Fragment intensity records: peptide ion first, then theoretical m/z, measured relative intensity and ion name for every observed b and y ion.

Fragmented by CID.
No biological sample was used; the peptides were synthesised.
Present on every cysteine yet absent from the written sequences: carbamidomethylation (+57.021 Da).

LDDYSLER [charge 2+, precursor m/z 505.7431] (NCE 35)
175.119: 9 [y(1)]
229.118: 32 [b(2)]
252.642: 1 [y(4)^2]
304.162: 11 [y(2)]
344.145: 25 [b(3)]
391.688: 1 [y(6)^2]
417.246: 15 [y(3)]
594.241: 4 [b(5)]
667.341: 30 [y(5)]
707.325: 3 [b(6)]
782.368: 100 [y(6)]
836.367: 4 [b(7)]
897.395: 20 [y(7)]

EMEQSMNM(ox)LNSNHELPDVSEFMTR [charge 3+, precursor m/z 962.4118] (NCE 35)
390.133: 2 [b(3)]
407.207: 2 [y(3)]
518.192: 3 [b(4)]
541.253: 27 [y(9)^2]
554.276: 6 [y(4)]
597.795: 3 [y(10)^2]
605.224: 2 [b(5)]
683.318: 6 [y(5)]
730.846: 5 [y(12)^2]
736.264: 5 [b(6)]
770.350: 21 [y(6)]
781.805: 2 [b(13)^2]
787.867: 6 [y(13)^2]
831.383: 32 [y(14)^2]
846.327: 8 [b(14)^2]
850.307: 5 [b(7)]
869.419: 31 [y(7)]
888.404: 47 [y(15)^2]
902.869: 11 [b(15)^2]
944.947: 39 [y(16)^2]
951.395: 7 [b(16)^2]
984.445: 6 [y(8)]
997.342: 3 [b(8)]
1008.908: 3 [b(17)^2]
1018.464: 27 [y(17)^2]
1058.443: 3 [b(18)^2]
1075.486: 93 [y(18)^2]
1081.498: 94 [y(9)]
1101.959: 7 [b(19)^2]
1110.426: 5 [b(9)]
1141.006: 53 [y(19)^2]
1166.480: 3 [b(20)^2]
1184.522: 100 [y(20)^2]
1194.582: 10 [y(10)]
1224.469: 5 [b(10)]
1240.014: 8 [b(21)^2]
1248.551: 23 [y(21)^2]
1305.534: 6 [b(22)^2]
1313.073: 7 [y(22)^2]
1323.625: 20 [y(11)]
1356.058: 2 [b(23)^2]
1378.593: 1 [y(23)^2]
1804.730: 1 [b(15)]

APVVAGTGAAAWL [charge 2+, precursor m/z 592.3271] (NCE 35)
268.166: 4 [b(3)]
318.181: 28 [y(2)]
367.234: 19 [b(4)]
389.218: 7 [y(3)]
438.271: 19 [b(5)]
460.255: 9 [y(4)]
495.293: 4 [b(6)]
531.293: 3 [y(5)]
653.362: 1 [b(8)]
689.362: 3 [y(7)]
724.399: 12 [b(9)]
746.383: 17 [y(8)]
795.436: 16 [b(10)]
817.420: 20 [y(9)]
866.473: 100 [b(11)]
916.489: 9 [y(10)]
1052.552: 17 [b(12)]

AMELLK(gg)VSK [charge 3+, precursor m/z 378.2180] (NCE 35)
147.113: 9 [y(1)]
203.085: 38 [b(2)]
234.145: 29 [y(2)]
288.179: 41 [y(4)^2]
332.127: 14 [b(3)]
333.213: 54 [y(3)]
344.721: 26 [y(5)^2]
401.263: 43 [y(6)^2]
445.212: 17 [b(4)]
450.255: 3 [b(7)^2]
465.785: 100 [y(7)^2]
493.771: 5 [b(8)^2]
531.305: 59 [y(8)^2]
558.296: 18 [b(5)]
575.351: 21 [y(4)]
688.435: 7 [y(5)]
800.433: 3 [b(6)]
801.519: 2 [y(6)]

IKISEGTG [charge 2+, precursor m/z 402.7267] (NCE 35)
177.087: 4 [y(2)]
234.108: 7 [y(3)]
242.186: 62 [b(2)]
346.185: 8 [y(7)^2]
355.270: 8 [b(3)]
363.151: 12 [y(4)]
365.211: 28 [b(7)^2]
442.302: 14 [b(4)]
450.183: 9 [y(5)]
563.267: 100 [y(6)]
571.345: 18 [b(5)]
628.366: 6 [b(6)]
691.362: 14 [y(7)]
729.414: 5 [b(7)]

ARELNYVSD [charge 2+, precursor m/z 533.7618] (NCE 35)
221.077: 40 [y(2)]
228.146: 1 [b(2)]
320.145: 6 [y(3)]
374.193: 2 [b(6)^2]
423.727: 20 [b(7)^2]
467.243: 45 [b(8)^2]
470.272: 5 [b(4)]
483.209: 10 [y(4)]
498.243: 3 [y(8)^2]
584.315: 9 [b(5)]
597.251: 2 [y(5)]
747.378: 14 [b(6)]
839.378: 1 [y(7)]
846.447: 100 [b(7)]
933.479: 5 [b(8)]

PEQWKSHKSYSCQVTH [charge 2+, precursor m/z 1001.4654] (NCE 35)
355.161: 10 [b(3)]
356.193: 3 [y(3)]
541.241: 11 [b(4)]
644.282: 4 [y(5)]
669.336: 11 [b(5)]
731.314: 19 [y(6)]
756.367: 4 [b(6)]
823.873: 10 [b(13)^2]
824.388: 6 [y(13)^2]
873.407: 48 [b(14)^2]
888.418: 15 [y(14)^2]
893.426: 19 [b(7)]
894.377: 24 [y(7)]
923.931: 100 [b(15)^2]
952.939: 9 [y(15)^2]
981.409: 25 [y(8)]
1021.521: 22 [b(8)]
1108.553: 4 [b(9)]
1109.504: 21 [y(9)]
1246.563: 15 [y(10)]
1271.617: 15 [b(10)]
1333.595: 30 [y(11)]
1358.649: 3 [b(11)]
1461.690: 5 [y(12)]
1518.679: 1 [b(12)]
1646.738: 4 [b(13)]
1647.770: 6 [y(13)]
1745.806: 13 [b(14)]
1846.854: 2 [b(15)]

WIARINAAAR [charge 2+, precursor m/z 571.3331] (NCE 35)
175.119: 15 [y(1)]
246.156: 2 [y(2)]
300.171: 12 [b(2)]
317.193: 3 [y(3)]
371.208: 5 [b(3)]
377.722: 3 [b(6)^2]
386.233: 4 [y(7)^2]
388.230: 6 [y(4)]
413.240: 5 [b(7)^2]
421.751: 9 [y(8)^2]
448.759: 2 [b(8)^2]
478.293: 6 [y(9)^2]
484.277: 2 [b(9)^2]
502.273: 19 [y(5)]
527.309: 14 [b(4)]
615.357: 42 [y(6)]
640.393: 4 [b(5)]
754.436: 20 [b(6)]
771.458: 1 [y(7)]
825.473: 100 [b(7)]
842.495: 4 [y(8)]
896.510: 27 [b(8)]
967.547: 56 [b(9)]

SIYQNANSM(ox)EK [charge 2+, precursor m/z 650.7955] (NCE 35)
201.123: 3 [b(2)]
276.155: 3 [y(2)]
364.187: 6 [b(3)]
423.191: 4 [y(3)]
492.245: 5 [b(4)]
510.223: 11 [y(4)]
550.737: 100 [y(9)^2]
606.288: 6 [b(5)]
607.280: 3 [y(10)^2]
624.266: 17 [y(5)]
677.325: 5 [b(6)]
695.303: 13 [y(6)]
791.368: 3 [b(7)]
809.346: 30 [y(7)]
878.400: 1 [b(8)]
937.404: 16 [y(8)]
1025.436: 2 [b(9)]
1100.468: 16 [y(9)]
1154.478: 3 [b(10)]

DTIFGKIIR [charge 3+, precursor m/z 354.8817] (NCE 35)
175.119: 17 [y(1)]
201.147: 11 [y(3)^2]
217.082: 11 [b(2)]
288.203: 28 [y(2)]
293.705: 17 [y(5)^2]
330.166: 11 [b(3)]
331.679: 11 [b(6)^2]
367.240: 94 [y(6)^2]
388.221: 11 [b(7)^2]
401.287: 33 [y(3)]
423.782: 100 [y(7)^2]
444.763: 6 [b(8)^2]
474.305: 33 [y(8)^2]

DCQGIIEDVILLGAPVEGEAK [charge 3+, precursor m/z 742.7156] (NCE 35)
276.065: 2 [b(2)]
347.193: 4 [y(3)]
365.193: 3 [y(7)^2]
400.711: 2 [y(8)^2]
404.214: 4 [y(4)]
429.222: 2 [y(9)^2]
461.145: 3 [b(4)]
485.764: 2 [y(10)^2]
533.257: 6 [y(5)]
542.306: 4 [y(11)^2]
574.229: 8 [b(5)]
598.848: 3 [y(12)^2]
632.325: 2 [y(6)]
648.382: 6 [y(13)^2]
687.313: 14 [b(6)]
705.896: 10 [y(14)^2]
729.378: 49 [y(7)]
770.417: 3 [y(15)^2]
800.415: 30 [y(8)]
816.356: 5 [b(7)]
826.959: 6 [y(16)^2]
857.436: 100 [y(9)]
883.501: 2 [y(17)^2]
912.012: 3 [y(18)^2]
931.383: 4 [b(8)]
970.520: 12 [y(10)]
976.041: 2 [y(19)^2]
1030.451: 8 [b(9)]
1056.056: 2 [y(20)^2]
1083.604: 3 [y(11)]
1143.535: 15 [b(10)]
1256.619: 13 [b(11)]
1369.703: 2 [b(12)]

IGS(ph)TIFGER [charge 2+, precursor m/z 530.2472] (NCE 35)
171.113: 7 [b(2)]
175.119: 8 [y(1)]
304.162: 6 [y(2)]
311.171: 2 [y(5)^2]
338.111: 8 [b(3)]
361.183: 44 [y(3)]
361.695: 6 [y(6)^2]
439.159: 1 [b(4)]
445.194: 3 [y(7)^2]
473.705: 4 [y(8)^2]
508.251: 100 [y(4)]
552.243: 2 [b(5)]
621.336: 23 [y(5)]
699.311: 3 [b(6)]
722.383: 16 [y(6)]
885.375: 1 [b(8)]
889.382: 11 [y(7)]
946.403: 13 [y(8)]

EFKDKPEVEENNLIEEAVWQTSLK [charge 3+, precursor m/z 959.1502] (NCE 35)
324.671: 1 [b(5)^2]
347.229: 5 [y(3)]
373.198: 3 [b(6)^2]
405.213: 1 [b(3)]
448.277: 12 [y(4)]
466.764: 2 [y(8)^2]
487.253: 2 [b(8)^2]
520.240: 4 [b(4)]
551.774: 2 [b(9)^2]
576.335: 19 [y(5)]
595.806: 2 [y(10)^2]
616.296: 4 [b(10)^2]
648.335: 9 [b(5)]
652.348: 6 [y(11)^2]
673.317: 4 [b(11)^2]
708.890: 1 [y(12)^2]
730.339: 13 [b(12)^2]
745.388: 6 [b(6)]
762.414: 90 [y(6)]
765.912: 2 [y(13)^2]
786.881: 31 [b(13)^2]
822.933: 4 [y(14)^2]
843.423: 45 [b(14)^2]
861.483: 58 [y(7)]
874.430: 10 [b(7)]
887.455: 5 [y(15)^2]
907.944: 17 [b(15)^2]
932.520: 46 [y(8)]
972.465: 5 [b(16)^2]
973.499: 12 [b(8)]
1001.510: 4 [y(17)^2]
1007.984: 24 [b(17)^2]
1057.518: 43 [b(18)^2]
1061.563: 41 [y(9)]
1102.542: 8 [b(9)]
1114.558: 11 [y(19)^2]
1150.558: 23 [b(19)^2]
1178.605: 11 [y(20)^2]
1190.605: 100 [y(10)]
1214.587: 27 [b(20)^2]
1231.584: 7 [b(10)]
1236.119: 6 [y(21)^2]
1265.111: 8 [b(21)^2]
1300.166: 7 [y(22)^2]
1303.689: 66 [y(11)]
1308.627: 6 [b(22)^2]
1345.627: 4 [b(11)]
1365.169: 11 [b(23)^2]
1373.700: 3 [y(23)^2]
1416.773: 8 [y(12)]
1459.670: 3 [b(12)]
1530.816: 4 [y(13)]
1572.754: 2 [b(13)]
1644.859: 2 [y(14)]
1685.838: 1 [b(14)]
1773.902: 1 [y(15)]